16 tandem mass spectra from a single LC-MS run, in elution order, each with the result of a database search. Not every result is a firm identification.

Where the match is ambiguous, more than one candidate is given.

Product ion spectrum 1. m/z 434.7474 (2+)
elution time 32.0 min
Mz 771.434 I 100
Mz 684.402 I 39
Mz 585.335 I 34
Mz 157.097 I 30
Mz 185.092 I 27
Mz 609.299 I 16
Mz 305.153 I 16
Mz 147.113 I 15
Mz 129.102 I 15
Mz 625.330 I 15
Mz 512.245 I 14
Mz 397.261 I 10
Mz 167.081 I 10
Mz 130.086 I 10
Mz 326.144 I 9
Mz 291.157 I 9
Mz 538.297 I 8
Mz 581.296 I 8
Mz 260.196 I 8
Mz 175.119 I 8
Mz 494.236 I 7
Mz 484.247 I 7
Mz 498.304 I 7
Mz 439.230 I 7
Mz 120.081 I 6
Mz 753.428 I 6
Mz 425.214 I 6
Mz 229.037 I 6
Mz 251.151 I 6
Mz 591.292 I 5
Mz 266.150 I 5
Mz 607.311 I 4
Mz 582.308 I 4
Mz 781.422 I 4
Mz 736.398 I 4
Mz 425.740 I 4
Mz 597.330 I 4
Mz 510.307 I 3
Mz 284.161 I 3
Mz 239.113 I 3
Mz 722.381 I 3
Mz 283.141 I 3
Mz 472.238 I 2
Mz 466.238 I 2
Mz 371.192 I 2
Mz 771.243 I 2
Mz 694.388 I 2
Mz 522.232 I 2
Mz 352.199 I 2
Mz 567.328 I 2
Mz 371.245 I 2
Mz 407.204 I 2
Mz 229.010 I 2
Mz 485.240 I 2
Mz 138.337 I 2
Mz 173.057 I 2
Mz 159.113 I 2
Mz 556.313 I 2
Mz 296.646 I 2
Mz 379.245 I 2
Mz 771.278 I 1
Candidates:
1. PSVSTHIK (prob. 99%)
Peptide ends: one end was not made by the enzyme
Peak annotations:
| m/z | ion |
|---|---|
| 129.102 | y1-H2O |
| 130.086 | y1-NH3 |
| 147.113 | y1 |
| 157.097 | a2 |
| 167.081 | b2-H2O |
| 185.092 | b2 |
| 239.113 | internal TH |
| 251.151 | internal HI |
| 260.196 | y2 |
| 266.150 | b3-H2O |
| 284.161 | b3 |
| 305.153 | b6++ |
| 326.144 | internal STH |
| 352.199 | internal THI |
| 371.192 | b4 |
| 379.245 | y3-H2O |
| 425.214 | internal VSTH |
| 425.740 | precursor-H2O++ |
| 439.230 | internal STHI |
| 472.238 | b5 |
| 498.304 | y4 |
| 567.328 | y5-H2O |
| 585.335 | y5 |
| 591.292 | b6-H2O |
| 609.299 | b6 |
| 684.402 | y6 |
| 694.388 | a7 |
| 722.381 | b7 |
| 753.428 | y7-H2O |
| 771.434 | y7 |

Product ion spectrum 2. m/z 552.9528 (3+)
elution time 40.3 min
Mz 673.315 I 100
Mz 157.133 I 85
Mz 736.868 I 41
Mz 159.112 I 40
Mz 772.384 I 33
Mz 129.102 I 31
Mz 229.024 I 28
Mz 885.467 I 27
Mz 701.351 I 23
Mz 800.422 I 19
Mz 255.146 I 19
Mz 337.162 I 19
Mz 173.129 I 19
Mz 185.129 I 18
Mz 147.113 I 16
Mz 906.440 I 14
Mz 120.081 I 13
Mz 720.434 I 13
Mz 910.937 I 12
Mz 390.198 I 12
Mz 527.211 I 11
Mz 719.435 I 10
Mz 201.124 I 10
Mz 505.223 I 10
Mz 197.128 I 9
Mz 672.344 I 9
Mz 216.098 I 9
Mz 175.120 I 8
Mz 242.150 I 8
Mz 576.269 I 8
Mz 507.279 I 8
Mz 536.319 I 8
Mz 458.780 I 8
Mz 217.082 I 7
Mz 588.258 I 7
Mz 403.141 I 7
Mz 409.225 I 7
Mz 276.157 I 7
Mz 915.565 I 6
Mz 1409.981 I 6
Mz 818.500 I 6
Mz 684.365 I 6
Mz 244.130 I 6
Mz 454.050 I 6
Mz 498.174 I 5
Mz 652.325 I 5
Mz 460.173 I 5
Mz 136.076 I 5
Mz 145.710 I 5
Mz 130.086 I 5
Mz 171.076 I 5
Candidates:
1. AIGASEDKLVPADNEK (prob. 99%)
Peptide ends: one end was not made by the enzyme
Peak annotations:
| m/z | ion |
|---|---|
| 129.102 | y1-H2O |
| 130.086 | y1-NH3 |
| 147.113 | y1 |
| 157.133 | a2 |
| 185.129 | b2 |
| 197.128 | internal VP |
| 216.098 | internal GAS |
| 217.082 | internal SE |
| 242.150 | b3 |
| 244.130 | internal DK |
| 276.157 | y2 |
| 337.162 | y6++ |
| 390.198 | y3 |
| 505.223 | y4 |
| 507.279 | y9++ |
| 527.211 | internal PADNE |
| 576.269 | y5 |
| 673.315 | y6 |
| 736.868 | y14++ |
| 772.384 | b8 |
| 885.467 | b9 |

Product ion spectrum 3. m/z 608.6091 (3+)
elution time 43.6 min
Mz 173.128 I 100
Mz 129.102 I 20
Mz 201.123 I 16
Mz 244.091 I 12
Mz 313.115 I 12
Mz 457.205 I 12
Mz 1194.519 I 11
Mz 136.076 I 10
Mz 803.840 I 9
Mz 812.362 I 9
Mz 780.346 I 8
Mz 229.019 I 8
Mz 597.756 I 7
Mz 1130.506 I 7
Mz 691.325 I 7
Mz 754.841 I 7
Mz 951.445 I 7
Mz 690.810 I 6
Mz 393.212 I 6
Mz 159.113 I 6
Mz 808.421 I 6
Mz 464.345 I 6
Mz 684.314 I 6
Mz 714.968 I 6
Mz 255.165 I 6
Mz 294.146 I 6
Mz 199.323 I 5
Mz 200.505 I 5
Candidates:
1. SLDGASVN[+0.9840]ENHEIYM[+15.9949]K (prob. 45%)
2. SLDGASVNEN[+0.9840]HEIYM[+15.9949]K (prob. 35%)
3. anything else (prob. 20%)
Peak annotations, taking the likeliest candidate:
| m/z | ion |
|---|---|
| 129.102 | y1-H2O |
| 136.076 | imm(Y) |
| 173.128 | a2 |
| 201.123 | b2 |
| 244.091 | internal EN |
| 294.146 | y2 |
| 393.212 | y3-CH4SO |
| 457.205 | y3 |
| 597.756 | y9++ |
| 684.314 | b13++ |
| 690.810 | y11++ |
| 754.841 | y13++ |
| 803.840 | y14-NH3++ |
| 812.362 | y14++ |
| 1194.519 | y9 |

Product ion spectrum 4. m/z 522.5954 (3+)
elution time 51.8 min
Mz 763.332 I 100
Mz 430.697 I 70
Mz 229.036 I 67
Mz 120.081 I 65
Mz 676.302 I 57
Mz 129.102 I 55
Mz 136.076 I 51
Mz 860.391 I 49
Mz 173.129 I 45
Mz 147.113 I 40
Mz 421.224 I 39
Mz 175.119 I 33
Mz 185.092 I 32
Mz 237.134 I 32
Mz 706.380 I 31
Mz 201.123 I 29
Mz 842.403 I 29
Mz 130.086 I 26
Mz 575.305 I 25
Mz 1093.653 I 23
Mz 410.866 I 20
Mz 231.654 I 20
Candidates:
1. VHTTPGLPSGWEER (prob. 90%)
Peptide ends: one end was not made by the enzyme
Peak annotations:
| m/z | ion |
|---|---|
| 175.119 | y1 |
| 185.092 | internal PS |
| 237.134 | b2 |
| 430.697 | y7++ |
| 676.302 | y5 |
| 706.380 | b7 |
| 763.332 | y6 |
| 860.391 | y7 |

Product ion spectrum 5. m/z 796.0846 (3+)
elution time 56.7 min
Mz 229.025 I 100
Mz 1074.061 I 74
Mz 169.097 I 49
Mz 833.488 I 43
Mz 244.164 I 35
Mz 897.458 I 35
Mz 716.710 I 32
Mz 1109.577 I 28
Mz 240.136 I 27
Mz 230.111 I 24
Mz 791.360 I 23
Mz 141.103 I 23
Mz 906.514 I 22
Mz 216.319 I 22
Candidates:
1. APAPSAVVSSRN[+0.9840]GGETAPGPLGPAPK (prob. 60%)
2. anything else (prob. 40%)
Peak annotations:
| m/z | ion |
|---|---|
| 141.103 | a2 |
| 169.097 | b2 |
| 240.136 | b3 |
| 244.164 | y2 |
| 833.488 | y9 |
| 1074.061 | y23++ |
| 1109.577 | y24++ |

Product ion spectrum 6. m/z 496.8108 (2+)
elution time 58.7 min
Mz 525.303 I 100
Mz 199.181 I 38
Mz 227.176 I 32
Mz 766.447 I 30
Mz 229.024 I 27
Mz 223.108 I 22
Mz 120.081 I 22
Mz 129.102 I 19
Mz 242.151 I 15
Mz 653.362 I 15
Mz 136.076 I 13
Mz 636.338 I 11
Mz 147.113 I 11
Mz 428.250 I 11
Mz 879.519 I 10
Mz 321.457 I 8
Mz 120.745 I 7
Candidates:
1. LLLQPPSPK (prob. 99%)
Peptide ends: one end was not made by the enzyme
Peak annotations:
| m/z | ion |
|---|---|
| 129.102 | y1-H2O |
| 147.113 | y1 |
| 199.181 | a2 |
| 227.176 | b2 |
| 242.151 | internal LQ |
| 428.250 | y4 |
| 525.303 | y5 |
| 636.338 | y6-NH3 |
| 653.362 | y6 |
| 766.447 | y7 |

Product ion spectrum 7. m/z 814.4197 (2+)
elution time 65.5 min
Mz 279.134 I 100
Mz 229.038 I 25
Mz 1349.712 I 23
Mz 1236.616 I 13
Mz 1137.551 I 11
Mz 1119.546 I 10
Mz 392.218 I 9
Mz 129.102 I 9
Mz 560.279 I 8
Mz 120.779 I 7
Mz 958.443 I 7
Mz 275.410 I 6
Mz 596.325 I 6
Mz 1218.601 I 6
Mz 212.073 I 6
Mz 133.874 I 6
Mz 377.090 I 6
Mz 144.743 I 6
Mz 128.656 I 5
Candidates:
1. KVFTNSASSNTVLPY (prob. 60%)
2. anything else (prob. 40%)
Peak annotations:
| m/z | ion |
|---|---|
| 279.134 | y2 |
| 392.218 | y3 |
| 560.279 | b11-H2O++ |
| 1119.546 | b11-H2O |
| 1137.551 | b11 |
| 1218.601 | b12-H2O |
| 1236.616 | b12 |
| 1349.712 | b13 |

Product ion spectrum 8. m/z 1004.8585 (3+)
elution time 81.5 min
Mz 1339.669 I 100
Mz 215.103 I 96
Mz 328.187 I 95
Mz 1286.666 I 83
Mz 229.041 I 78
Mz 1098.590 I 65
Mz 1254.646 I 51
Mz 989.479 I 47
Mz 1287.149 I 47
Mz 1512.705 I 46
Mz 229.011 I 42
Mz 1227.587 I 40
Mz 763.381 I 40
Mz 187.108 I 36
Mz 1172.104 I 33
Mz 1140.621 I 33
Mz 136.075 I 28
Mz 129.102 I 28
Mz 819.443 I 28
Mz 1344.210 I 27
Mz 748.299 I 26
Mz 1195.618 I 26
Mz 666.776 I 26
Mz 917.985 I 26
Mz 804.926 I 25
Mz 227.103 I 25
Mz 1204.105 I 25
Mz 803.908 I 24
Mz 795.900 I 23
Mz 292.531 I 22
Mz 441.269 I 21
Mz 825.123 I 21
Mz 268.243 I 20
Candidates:
1. DVLITQM[+15.9949]GTAQSIGLKPGPVPEPGAEPHR picked at isotope +1 (prob. 65%)
2. DVLITQM[+15.9949]GTAQ[+0.9840]SIGLKPGPVPEPGAEPHR (prob. 25%)
Peak annotations, taking the likeliest candidate:
| m/z | ion |
|---|---|
| 187.108 | a2 |
| 215.103 | b2 |
| 328.187 | b3 |
| 441.269 | b4 |
| 763.381 | y7 |
| 819.443 | y16++ |
| 989.479 | y9 |
| 1339.669 | y13 |

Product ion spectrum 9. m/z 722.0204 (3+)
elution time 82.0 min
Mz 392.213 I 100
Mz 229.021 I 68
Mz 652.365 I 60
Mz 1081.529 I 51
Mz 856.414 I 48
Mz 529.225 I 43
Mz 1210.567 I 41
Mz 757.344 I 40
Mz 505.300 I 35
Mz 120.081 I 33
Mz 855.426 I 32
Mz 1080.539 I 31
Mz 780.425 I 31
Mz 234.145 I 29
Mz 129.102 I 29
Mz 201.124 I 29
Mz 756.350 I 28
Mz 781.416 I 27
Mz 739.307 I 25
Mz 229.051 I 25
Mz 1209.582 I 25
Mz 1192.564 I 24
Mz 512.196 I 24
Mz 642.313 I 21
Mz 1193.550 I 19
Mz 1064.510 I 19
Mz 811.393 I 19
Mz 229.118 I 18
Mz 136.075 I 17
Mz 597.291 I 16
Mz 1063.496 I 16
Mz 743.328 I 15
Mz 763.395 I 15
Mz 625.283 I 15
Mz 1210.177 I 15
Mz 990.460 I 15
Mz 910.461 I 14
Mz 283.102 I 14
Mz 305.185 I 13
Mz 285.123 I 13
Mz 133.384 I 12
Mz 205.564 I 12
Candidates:
1. LGEDNINVVEGNEQ[+0.9840]FISASK (prob. 55%)
2. LGEDNINVVEGN[+0.9840]EQFISASK (prob. 35%)
Peak annotations, taking the likeliest candidate:
| m/z | ion |
|---|---|
| 120.081 | imm(F) |
| 129.102 | y1-H2O |
| 201.124 | internal IS |
| 229.118 | internal VE |
| 234.145 | y2 |
| 305.185 | y3 |
| 392.213 | y4 |
| 505.300 | y5 |
| 512.196 | b5-NH3 |
| 529.225 | b5 |
| 625.283 | b6-NH3 |
| 642.313 | b6 |
| 652.365 | y6 |
| 756.350 | b7 |
| 763.395 | y7-H2O |
| 781.416 | y7 |
| 855.426 | b8 |
| 910.461 | y8 |
| 1063.496 | y10-H2O |
| 1064.510 | y10-NH3 |
| 1081.529 | y10 |
| 1192.564 | y11-H2O |
| 1193.550 | y11-NH3 |
| 1210.567 | y11 |

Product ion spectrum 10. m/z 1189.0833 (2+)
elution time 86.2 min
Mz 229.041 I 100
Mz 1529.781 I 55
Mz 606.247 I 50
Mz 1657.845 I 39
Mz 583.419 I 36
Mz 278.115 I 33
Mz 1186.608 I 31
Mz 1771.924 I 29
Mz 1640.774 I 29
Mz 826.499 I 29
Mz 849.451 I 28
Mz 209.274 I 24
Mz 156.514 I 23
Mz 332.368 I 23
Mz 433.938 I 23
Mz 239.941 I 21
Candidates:
1. NYEQALQDASAAC[+57.0215]QNEPLLIK picked at isotope +1 (prob. 90%)
Peak annotations:
| m/z | ion |
|---|---|
| 278.115 | b2 |
| 583.419 | y5 |
| 606.247 | b5 |
| 826.499 | y7 |
| 1529.781 | y14 |
| 1640.774 | y15-NH3 |
| 1657.845 | y15 |

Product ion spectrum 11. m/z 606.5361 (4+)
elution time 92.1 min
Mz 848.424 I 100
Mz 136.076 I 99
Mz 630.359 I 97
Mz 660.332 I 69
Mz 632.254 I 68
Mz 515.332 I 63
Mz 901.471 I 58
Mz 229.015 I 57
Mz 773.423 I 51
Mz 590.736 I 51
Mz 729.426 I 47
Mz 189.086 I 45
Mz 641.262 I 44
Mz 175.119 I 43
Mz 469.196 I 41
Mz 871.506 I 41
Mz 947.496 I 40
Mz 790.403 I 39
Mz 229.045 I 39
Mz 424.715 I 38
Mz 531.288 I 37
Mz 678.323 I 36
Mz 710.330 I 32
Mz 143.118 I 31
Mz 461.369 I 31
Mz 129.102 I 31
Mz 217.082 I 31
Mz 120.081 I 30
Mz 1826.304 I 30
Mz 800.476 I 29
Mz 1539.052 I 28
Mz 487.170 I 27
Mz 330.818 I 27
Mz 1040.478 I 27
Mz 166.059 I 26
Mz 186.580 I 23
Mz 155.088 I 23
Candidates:
1. HN[-17.0265]HDLSSYQDTIQQLENELR (prob. 35%)
2. anything else (prob. 65%)
Peak annotations:
| m/z | ion |
|---|---|
| 136.076 | imm(Y) |
| 175.119 | y1 |
| 469.196 | b8++ |
| 487.170 | b4 |
| 531.288 | y4 |
| 590.736 | b10++ |
| 632.254 | b11-H2O++ |
| 641.262 | b11++ |
| 660.332 | y5 |
| 773.423 | y6 |
| 901.471 | y7 |

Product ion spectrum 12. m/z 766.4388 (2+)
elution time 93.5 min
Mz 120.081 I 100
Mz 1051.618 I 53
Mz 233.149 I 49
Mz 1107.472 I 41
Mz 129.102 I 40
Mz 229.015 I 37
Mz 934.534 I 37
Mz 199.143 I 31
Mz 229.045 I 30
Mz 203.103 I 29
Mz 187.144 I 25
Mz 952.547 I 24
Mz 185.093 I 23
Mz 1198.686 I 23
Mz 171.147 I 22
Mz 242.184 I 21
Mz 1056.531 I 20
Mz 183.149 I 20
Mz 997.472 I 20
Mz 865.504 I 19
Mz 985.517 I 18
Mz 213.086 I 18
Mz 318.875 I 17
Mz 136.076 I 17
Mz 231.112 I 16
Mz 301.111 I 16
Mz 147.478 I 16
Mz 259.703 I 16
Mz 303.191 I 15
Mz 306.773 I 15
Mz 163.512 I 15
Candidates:
1. VVLKPNDVSVFTTL (prob. 90%)
Peptide ends: one end was not made by the enzyme
Peak annotations:
| m/z | ion |
|---|---|
| 120.081 | imm(F) |
| 171.147 | a2 |
| 185.093 | internal TT-H2O |
| 199.143 | b2 |
| 203.103 | internal TT |
| 233.149 | y2 |
| 242.184 | internal LK |
| 865.504 | b8 |
| 934.534 | b9-H2O |
| 952.547 | b9 |
| 1051.618 | b10 |
| 1198.686 | b11 |

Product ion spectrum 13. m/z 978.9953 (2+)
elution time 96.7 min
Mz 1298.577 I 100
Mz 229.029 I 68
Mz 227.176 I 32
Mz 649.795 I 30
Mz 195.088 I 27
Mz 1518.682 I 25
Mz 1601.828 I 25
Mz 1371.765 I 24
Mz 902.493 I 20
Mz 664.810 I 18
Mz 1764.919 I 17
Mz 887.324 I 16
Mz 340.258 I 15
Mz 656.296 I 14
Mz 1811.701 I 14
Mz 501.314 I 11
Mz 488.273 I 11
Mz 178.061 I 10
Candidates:
1. ILLVGYPPFWDEDQHK (prob. 90%)
Peptide ends: one end was not made by the enzyme
Peak annotations:
| m/z | ion |
|---|---|
| 227.176 | b2 |
| 340.258 | b3 |
| 649.795 | y10++ |
| 656.296 | y5 |
| 1298.577 | y10 |
| 1518.682 | y12 |

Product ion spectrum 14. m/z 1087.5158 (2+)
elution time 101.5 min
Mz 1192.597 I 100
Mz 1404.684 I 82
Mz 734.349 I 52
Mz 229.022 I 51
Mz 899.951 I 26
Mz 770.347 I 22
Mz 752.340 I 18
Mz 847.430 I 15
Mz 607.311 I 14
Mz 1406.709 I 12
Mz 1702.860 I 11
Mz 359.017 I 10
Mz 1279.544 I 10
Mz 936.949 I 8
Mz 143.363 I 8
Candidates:
1. ASC[+57.0215]GPPSLPDPTFLPDAERF (prob. 90%)
Peptide ends: one end was not made by the enzyme
Peak annotations:
| m/z | ion |
|---|---|
| 607.311 | internal PPSLPD |
| 734.349 | y6 |
| 752.340 | b8-H2O |
| 770.347 | b8 |
| 847.430 | y7 |
| 899.951 | y16++ |
| 1192.597 | y10 |
| 1404.684 | y12 |

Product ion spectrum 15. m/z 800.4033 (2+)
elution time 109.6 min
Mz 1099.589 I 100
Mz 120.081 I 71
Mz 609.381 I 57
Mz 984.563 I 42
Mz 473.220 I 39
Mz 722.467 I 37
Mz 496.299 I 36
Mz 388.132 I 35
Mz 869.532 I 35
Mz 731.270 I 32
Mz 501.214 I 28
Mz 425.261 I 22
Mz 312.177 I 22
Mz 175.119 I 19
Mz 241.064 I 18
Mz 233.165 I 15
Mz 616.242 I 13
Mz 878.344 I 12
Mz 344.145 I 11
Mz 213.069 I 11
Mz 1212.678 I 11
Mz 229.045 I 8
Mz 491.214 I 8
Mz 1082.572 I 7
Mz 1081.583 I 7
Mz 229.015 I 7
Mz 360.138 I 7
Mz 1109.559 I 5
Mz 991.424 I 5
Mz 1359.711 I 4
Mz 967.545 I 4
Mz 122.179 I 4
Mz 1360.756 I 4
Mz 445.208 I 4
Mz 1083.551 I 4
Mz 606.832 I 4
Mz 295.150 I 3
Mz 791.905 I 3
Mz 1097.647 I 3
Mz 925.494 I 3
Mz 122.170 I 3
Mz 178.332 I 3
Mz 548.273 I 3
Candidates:
1. C[+39.9949]PFIDDFILALHR (prob. 75%)
2. anything else (prob. 25%)
Peak annotations:
| m/z | ion |
|---|---|
| 120.081 | imm(F) |
| 175.119 | y1 |
| 213.069 | a2 |
| 241.064 | b2 |
| 295.150 | y2-NH3 |
| 312.177 | y2 |
| 344.145 | internal IDD |
| 360.138 | a3 |
| 388.132 | b3 |
| 425.261 | y3 |
| 473.220 | a4 |
| 491.214 | internal FIDD |
| 496.299 | y4 |
| 501.214 | b4 |
| 606.832 | y10++ |
| 609.381 | y5 |
| 616.242 | b5 |
| 722.467 | y6 |
| 731.270 | b6 |
| 869.532 | y7 |
| 878.344 | b7 |
| 967.545 | y8-NH3 |
| 984.563 | y8 |
| 991.424 | b8 |
| 1081.583 | y9-H2O |
| 1082.572 | y9-NH3 |
| 1099.589 | y9 |
| 1212.678 | y10 |

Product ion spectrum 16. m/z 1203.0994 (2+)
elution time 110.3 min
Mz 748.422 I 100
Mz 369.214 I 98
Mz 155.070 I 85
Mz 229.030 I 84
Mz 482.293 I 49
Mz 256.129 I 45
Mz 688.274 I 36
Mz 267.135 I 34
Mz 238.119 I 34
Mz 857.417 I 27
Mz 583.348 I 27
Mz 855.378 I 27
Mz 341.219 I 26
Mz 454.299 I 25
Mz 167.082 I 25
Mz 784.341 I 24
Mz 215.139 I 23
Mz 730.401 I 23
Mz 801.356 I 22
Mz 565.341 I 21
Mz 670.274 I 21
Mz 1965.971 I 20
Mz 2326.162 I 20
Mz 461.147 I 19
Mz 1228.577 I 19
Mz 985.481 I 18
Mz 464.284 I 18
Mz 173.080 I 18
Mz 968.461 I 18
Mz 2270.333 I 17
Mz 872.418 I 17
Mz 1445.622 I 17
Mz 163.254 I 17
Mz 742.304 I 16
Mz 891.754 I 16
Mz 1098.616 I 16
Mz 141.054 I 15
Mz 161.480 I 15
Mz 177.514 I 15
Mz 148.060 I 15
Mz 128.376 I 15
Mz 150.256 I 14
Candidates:
1. LSEDENLALNEC[+57.0215]GLVPSALLTF (prob. 90%)
Peptide ends: one end was not made by the enzyme
Peak annotations:
| m/z | ion |
|---|---|
| 238.119 | internal PSA-H2O |
| 256.129 | internal PSA |
| 267.135 | y2 |
| 369.214 | internal PSAL |
| 461.147 | internal SEDE |
| 482.293 | internal PSALL |
| 670.274 | b6-H2O |
| 688.274 | b6 |
| 730.401 | y7-H2O |
| 748.422 | y7 |
| 784.341 | b7-NH3 |
| 801.356 | b7 |
| 855.378 | b8-NH3 |
| 968.461 | b9-NH3 |
| 985.481 | b9 |
| 1228.577 | b11 |
| 1445.622 | b13 |

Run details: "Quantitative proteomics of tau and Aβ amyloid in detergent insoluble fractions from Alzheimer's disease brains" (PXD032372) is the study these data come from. The biological material was derived from Homo sapiens. Recorded for this sample: material: frontal cortex; clinical group: Alzheimer's disease. The peptides result from digestion with trypsin. Spectra were recorded on Orbitrap Eclipse using HCD fragmentation.